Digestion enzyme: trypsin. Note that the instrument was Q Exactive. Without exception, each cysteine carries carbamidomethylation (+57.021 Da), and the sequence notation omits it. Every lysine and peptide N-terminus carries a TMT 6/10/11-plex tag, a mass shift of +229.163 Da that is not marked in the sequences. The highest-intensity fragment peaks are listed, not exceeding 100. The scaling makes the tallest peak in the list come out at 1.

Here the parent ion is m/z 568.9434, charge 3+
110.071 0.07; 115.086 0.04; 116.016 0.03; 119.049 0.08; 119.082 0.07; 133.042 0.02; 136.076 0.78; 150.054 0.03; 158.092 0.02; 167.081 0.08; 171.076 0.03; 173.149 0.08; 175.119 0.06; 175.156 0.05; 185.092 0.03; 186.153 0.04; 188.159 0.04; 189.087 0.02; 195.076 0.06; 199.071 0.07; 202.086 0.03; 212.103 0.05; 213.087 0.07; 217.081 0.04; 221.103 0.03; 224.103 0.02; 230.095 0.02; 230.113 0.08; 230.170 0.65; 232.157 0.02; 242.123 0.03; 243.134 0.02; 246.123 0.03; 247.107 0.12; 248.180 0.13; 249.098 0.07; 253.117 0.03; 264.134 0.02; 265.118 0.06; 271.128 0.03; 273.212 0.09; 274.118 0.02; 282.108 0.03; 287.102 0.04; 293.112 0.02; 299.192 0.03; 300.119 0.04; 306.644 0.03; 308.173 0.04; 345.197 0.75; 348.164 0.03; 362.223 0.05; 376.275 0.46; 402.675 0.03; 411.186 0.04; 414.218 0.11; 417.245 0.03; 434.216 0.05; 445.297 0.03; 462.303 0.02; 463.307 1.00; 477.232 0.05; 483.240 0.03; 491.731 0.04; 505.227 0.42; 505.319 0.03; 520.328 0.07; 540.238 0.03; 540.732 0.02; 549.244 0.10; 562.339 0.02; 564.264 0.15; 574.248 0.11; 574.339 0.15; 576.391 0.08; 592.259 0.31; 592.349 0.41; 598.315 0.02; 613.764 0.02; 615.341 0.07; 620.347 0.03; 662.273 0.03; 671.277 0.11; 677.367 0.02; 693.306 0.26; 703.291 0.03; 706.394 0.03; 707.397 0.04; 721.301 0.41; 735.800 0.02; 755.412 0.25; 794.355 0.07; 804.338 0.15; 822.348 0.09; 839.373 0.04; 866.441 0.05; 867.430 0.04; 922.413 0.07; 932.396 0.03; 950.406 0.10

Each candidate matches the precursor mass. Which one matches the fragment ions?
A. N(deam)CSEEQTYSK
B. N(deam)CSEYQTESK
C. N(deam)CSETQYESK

C, peptide N(deam)CSETQYESK. b and y ion matches: 7 for A, 8 for B and 11 for C.

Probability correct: 99%
Explained peaks: 133.042 is immonium C(cam) | 136.076 is immonium Y | 189.087 is int SE-CO | 199.071 is int SE-H2O | 212.103 is int TQ-H2O | 217.081 is int SE | 230.113 is int TQ | 230.170 is intact tag | 232.157 is y(2)++ | 265.118 is int YE-CO | 293.112 is int YE | 345.197 is b(1) | 376.275 is y(1) | 445.297 is y(2)-H2O | 463.307 is y(2) | 477.232 is a(2) | 505.227 is b(2) | 564.264 is a(3) | 574.248 is b(3)-H2O | 574.339 is y(3)-H2O | 592.259 is b(3) | 592.349 is y(3) | 693.306 is a(4) | 703.291 is b(4)-H2O | 721.301 is b(4) | 755.412 is y(4) | 794.355 is a(5) | 804.338 is b(5)-H2O | 822.348 is b(5) | 866.441 is y(5)-NH3 | 922.413 is a(6) | 932.396 is b(6)-H2O | 950.406 is b(6)